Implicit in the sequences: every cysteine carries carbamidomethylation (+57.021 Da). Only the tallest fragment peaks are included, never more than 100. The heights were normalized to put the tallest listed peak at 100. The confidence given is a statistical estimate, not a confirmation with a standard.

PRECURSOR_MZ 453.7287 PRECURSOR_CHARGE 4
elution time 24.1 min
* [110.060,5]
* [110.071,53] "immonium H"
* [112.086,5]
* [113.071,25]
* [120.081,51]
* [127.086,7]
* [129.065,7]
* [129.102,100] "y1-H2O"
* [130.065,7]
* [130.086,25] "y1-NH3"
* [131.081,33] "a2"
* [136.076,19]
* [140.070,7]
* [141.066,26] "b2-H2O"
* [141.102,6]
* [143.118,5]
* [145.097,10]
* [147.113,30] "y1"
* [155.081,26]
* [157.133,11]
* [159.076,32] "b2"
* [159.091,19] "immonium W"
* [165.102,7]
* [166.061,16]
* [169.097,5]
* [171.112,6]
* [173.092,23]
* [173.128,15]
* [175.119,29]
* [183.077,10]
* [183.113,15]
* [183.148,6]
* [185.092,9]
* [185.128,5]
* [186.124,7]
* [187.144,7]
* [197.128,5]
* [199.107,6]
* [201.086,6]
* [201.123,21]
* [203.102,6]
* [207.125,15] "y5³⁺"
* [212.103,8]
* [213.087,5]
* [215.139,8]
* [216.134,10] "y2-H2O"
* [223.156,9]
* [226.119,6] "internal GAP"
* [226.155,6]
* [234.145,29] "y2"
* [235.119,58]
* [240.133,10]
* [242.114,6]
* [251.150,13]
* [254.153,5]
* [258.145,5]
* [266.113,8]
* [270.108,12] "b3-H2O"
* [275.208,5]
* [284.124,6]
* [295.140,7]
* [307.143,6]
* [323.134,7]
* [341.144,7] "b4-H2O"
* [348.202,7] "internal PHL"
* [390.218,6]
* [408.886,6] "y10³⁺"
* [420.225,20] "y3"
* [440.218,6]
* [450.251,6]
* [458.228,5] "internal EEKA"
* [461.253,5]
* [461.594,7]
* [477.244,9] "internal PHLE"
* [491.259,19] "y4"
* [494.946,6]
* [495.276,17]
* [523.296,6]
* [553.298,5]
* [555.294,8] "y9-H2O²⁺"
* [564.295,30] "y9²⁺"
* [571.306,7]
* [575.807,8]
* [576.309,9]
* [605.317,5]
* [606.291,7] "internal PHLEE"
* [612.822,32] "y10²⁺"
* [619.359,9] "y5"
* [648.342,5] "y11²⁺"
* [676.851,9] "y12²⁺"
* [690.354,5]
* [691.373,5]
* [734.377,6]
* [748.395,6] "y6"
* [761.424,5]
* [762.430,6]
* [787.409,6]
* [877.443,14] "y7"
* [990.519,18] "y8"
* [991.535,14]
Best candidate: GTEATGAPHLEEKAWSK
ID confidence: secure
Modifications: none
Chemical formula: C79H122N22O27
Precursor error: +0.4 ppm
Explained intensity: 46%
Order not fixed by the main ion series: G1-T2, E3-T5

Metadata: The sample: run type: standard. The data were collected using HCD fragmentation. Origin: chemical peptide synthesis.